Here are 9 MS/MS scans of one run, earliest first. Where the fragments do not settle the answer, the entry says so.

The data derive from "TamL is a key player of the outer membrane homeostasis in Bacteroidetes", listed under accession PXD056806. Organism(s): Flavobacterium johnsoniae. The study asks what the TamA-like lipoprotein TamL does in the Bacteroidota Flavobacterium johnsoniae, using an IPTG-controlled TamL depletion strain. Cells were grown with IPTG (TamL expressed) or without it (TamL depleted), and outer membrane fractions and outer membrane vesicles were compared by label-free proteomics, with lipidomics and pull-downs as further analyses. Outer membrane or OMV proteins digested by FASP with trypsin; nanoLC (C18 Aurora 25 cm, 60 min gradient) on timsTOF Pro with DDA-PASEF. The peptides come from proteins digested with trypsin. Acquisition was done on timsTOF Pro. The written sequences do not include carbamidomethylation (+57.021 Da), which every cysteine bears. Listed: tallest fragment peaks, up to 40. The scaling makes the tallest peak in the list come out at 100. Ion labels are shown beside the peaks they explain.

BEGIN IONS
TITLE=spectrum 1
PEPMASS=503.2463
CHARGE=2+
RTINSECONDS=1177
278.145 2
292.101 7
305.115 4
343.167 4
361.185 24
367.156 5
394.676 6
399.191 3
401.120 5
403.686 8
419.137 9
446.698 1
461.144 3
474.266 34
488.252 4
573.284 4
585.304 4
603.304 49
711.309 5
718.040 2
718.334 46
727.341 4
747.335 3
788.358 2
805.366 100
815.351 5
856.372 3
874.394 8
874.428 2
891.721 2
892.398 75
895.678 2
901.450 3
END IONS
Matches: no confident match
Measured neutral mass: 1004.478 Da

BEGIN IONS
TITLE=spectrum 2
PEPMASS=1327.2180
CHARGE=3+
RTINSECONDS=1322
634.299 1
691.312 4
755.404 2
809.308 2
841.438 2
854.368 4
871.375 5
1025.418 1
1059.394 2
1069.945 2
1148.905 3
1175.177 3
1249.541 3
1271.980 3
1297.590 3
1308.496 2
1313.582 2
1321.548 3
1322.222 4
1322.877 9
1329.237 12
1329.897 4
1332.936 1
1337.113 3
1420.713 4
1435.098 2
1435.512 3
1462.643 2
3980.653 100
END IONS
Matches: unidentified
Measured neutral mass: 3978.632 Da

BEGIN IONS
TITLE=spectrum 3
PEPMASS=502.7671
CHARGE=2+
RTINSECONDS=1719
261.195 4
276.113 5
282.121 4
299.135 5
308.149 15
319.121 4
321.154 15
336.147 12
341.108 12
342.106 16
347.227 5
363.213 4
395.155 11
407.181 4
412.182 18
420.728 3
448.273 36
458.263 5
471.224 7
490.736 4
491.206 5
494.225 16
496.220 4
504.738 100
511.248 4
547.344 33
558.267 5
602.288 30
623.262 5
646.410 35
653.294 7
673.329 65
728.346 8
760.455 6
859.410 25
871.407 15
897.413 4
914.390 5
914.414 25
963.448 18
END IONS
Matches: not identified
Measured neutral mass: 1003.520 Da

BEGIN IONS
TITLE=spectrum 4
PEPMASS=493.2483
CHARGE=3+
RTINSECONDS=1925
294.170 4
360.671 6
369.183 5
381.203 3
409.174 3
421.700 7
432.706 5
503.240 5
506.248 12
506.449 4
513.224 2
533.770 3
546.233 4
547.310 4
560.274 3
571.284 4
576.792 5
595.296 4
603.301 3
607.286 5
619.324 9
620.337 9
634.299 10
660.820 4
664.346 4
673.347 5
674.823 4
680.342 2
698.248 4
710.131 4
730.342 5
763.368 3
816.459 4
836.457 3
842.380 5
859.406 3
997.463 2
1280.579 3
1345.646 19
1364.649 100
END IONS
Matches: none found
Measured neutral mass: 1476.723 Da

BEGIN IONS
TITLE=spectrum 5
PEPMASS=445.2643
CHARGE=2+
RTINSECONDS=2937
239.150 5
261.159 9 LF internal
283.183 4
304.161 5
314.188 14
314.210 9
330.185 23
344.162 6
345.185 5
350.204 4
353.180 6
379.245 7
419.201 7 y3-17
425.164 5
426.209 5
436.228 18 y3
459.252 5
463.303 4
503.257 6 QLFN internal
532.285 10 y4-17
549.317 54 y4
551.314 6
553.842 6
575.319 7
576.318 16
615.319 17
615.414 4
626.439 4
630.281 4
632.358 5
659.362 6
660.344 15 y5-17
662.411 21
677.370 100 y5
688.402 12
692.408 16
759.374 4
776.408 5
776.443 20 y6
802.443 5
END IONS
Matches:
1. IVQLFNR	probable, 90%
Bonds covered: 4 of 6; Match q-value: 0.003; Measured neutral mass: 888.514 Da

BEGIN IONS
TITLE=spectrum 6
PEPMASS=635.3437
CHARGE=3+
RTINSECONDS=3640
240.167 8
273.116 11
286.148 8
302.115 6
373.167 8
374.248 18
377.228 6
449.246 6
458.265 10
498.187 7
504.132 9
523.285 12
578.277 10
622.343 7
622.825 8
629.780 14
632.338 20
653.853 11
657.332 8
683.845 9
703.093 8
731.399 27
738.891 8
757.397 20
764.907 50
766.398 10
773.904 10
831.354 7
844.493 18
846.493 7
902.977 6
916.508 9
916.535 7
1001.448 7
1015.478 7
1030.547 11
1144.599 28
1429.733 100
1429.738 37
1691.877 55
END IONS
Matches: unidentified
Measured neutral mass: 1903.009 Da

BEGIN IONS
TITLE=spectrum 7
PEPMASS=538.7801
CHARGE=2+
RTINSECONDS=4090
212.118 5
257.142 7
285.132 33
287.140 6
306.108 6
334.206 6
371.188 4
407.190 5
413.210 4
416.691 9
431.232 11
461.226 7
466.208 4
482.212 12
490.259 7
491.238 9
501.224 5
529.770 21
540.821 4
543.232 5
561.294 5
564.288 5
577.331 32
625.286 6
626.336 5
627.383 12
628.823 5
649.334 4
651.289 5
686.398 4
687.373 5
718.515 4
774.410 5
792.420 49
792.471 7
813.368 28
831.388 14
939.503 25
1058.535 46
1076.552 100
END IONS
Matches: none found
Measured neutral mass: 1075.546 Da

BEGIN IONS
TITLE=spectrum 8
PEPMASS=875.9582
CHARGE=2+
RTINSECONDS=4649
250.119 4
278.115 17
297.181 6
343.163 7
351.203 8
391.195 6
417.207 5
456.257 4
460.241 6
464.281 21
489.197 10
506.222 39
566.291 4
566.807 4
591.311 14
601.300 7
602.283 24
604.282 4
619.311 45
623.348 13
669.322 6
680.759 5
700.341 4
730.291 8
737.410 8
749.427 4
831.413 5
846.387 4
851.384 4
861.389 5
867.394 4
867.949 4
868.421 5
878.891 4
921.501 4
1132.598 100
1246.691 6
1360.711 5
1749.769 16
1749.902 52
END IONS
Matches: unassigned
Measured neutral mass: 1749.902 Da

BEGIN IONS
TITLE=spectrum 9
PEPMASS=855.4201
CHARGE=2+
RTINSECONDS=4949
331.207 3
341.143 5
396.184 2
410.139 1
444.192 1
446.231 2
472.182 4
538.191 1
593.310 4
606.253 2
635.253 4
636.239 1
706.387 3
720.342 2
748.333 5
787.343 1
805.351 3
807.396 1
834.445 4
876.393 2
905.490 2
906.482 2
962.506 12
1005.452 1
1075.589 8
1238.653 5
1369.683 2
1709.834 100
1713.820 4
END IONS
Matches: unassigned
Measured neutral mass: 1708.826 Da